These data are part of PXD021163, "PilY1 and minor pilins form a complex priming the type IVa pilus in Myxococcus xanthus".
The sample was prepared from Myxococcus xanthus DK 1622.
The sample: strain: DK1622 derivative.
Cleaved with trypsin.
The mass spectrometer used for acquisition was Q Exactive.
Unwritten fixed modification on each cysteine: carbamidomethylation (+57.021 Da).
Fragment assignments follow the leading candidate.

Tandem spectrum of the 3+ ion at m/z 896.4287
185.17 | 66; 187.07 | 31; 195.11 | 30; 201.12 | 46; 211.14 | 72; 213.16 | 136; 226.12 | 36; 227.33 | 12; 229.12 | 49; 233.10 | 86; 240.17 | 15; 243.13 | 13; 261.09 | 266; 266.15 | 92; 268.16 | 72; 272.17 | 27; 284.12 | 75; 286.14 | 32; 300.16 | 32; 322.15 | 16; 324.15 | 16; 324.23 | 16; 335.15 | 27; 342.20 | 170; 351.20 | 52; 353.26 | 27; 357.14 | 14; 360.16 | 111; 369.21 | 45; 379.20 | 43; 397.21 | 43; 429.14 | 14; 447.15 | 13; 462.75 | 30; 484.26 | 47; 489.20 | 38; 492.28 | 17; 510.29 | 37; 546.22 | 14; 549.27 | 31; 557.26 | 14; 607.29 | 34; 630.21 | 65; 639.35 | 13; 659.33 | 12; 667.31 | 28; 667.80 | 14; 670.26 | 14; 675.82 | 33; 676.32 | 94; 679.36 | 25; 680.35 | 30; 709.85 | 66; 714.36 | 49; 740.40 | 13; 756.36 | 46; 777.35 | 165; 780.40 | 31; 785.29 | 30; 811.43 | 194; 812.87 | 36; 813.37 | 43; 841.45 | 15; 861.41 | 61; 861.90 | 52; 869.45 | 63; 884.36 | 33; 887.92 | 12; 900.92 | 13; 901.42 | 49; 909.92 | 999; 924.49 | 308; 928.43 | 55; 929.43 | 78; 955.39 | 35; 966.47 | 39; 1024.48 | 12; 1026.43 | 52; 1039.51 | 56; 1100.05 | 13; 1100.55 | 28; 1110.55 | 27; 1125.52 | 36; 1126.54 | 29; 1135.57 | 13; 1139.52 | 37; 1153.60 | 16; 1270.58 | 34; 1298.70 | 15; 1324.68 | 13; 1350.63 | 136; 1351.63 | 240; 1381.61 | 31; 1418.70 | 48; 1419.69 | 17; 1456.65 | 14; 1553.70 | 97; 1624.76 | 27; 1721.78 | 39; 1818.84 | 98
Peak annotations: int. EG at 187.07; int. PP at 195.11; int. EV-CO at 201.12; int. PI at 211.14; int. APG at 226.12; int. EV at 229.12; a2 at 233.10; b2 at 261.09; int. PPA at 266.15; int. GPI at 268.16; int. EGP at 284.12; int. VEG at 286.14; int. PIL at 324.23; b3 at 360.16; int. EGPI at 397.21; y8++ at 462.75; y4 at 484.26; b4 at 489.20; b5 at 546.22; int. PPAPGE at 549.27; y6 at 714.36; b7 at 756.36; y14++ at 777.35; y15++ at 812.87; y15++ iso1 at 813.37; a8 at 841.45; y16++ at 861.41; b8 at 869.45; y17-H2O++ at 900.92; y17-NH3++ at 901.42; y17++ at 909.92; y8 at 924.49; y18++ at 966.47; y9 at 1039.51; y21++ at 1100.05; y21++ iso1 at 1100.55; y10 at 1110.55; y11 at 1270.58; y12-H2O at 1381.61; y13 at 1456.65; y14 at 1553.70; y16 at 1721.78; y17 at 1818.84
What it could be:
1. MEVEGPILPPAPGECADPITEHTAR, probability 99%
Modifications: only the fixed ones | Calculated monoisotopic mass: 2686.2731 Da | Share of listed intensity explained: 59% | Source protein: Bacterial lipid A biosynthesis acyltransferase (MXAN_7159, Q1CWF1) | Taxon: Myxococcus xanthus | Stretches of unproven order: M1-E2, P6-I7, G13-E14, P18-I19, T20-E21, H22-R25
Likely also present: VLEVPQTEDTPFYPR/2 at m/z 895.95, with b2 at 213.16; y2 at 272.17; b3 at 342.20; y5 at 679.36; y8 at 1024.48; y9 at 1125.52; y11 at 1350.63